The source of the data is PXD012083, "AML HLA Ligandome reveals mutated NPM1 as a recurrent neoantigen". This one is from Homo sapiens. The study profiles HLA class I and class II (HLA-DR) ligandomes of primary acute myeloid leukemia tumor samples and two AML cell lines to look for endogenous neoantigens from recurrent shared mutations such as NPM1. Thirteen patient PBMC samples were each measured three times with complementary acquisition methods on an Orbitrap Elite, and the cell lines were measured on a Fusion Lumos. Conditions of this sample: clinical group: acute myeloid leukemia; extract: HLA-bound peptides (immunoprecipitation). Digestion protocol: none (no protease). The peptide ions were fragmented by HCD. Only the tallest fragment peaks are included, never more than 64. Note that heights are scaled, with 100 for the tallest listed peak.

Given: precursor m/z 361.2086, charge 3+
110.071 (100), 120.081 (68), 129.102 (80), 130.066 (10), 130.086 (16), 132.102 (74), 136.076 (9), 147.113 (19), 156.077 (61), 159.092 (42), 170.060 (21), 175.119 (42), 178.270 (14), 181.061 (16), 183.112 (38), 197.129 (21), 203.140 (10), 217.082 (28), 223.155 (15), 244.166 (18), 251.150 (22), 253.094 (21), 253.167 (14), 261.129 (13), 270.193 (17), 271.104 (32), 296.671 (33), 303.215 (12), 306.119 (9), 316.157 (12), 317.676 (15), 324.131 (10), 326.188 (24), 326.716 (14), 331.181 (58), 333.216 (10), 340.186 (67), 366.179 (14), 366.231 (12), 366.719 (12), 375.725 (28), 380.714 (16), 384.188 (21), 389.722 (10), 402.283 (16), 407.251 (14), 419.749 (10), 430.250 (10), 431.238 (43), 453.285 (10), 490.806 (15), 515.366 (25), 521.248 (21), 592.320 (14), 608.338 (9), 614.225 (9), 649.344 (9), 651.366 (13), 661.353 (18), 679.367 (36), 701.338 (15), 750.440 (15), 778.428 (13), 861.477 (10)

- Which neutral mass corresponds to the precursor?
  Neutral mass = 3 × (m/z − 1.00728) = 1080.604 Da.

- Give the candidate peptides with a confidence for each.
  LRHQGSVTAL (near certain)

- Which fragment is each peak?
  132.10: y1 +L
203.14: y2 +A
270.19: b2 +LR
407.25: b3 +H
296.67: b5++ +QG
679.37: b6 +S
340.19: b6++
778.43: b7 +V
389.72: b7++
253.17: b2-NH3
661.35: b6-H2O
331.18: b6-H2O++
380.71: b7-H2O++
861.48: b8-H2O
431.24: b8-H2O++
651.37: a6
750.44: a7
110.07: H immonium

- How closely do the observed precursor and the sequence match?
  The computed m/z is 361.2086; the error is therefore 0.0 ppm.